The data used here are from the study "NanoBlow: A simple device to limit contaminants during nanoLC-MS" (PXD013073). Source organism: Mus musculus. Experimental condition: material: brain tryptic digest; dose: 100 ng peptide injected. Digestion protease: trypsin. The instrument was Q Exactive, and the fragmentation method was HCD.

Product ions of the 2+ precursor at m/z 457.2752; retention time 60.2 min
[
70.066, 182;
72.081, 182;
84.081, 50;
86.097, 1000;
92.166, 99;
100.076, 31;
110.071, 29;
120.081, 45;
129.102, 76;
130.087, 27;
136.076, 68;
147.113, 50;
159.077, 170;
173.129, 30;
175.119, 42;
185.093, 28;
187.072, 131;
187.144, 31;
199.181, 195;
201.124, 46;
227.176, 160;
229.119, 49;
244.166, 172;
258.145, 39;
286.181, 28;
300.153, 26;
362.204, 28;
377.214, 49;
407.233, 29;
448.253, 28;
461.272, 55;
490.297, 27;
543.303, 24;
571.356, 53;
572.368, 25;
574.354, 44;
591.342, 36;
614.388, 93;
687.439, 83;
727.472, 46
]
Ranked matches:
1) DALSAVLPK | 0.99
Modified residues: none; Elemental formula: C41H72N10O13; Calculated monoisotopic mass: 912.5280 Da; Intensity explained: 64%; Bonds covered: 4 of 8; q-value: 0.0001; Precursor neutral mass: 912.536 Da; Stretches of unproven order: D1-A2, S4-L7
Ion assignments:
- y_1, 147.113
- y_2, 244.166
- y_6, 614.388
- y_7, 727.472
- b_2, 187.072
- b_3, 300.153
- y_1-H2O, 129.102
- y_1-NH3, 130.087
- a_2, 159.077
- int. LS-CO, 173.129
- int. LS, 201.124
- int. SAV, 258.145
- immonium P, 70.066
- immonium V, 72.081
- immonium K-NH3, 84.081
- immonium L/I, 86.097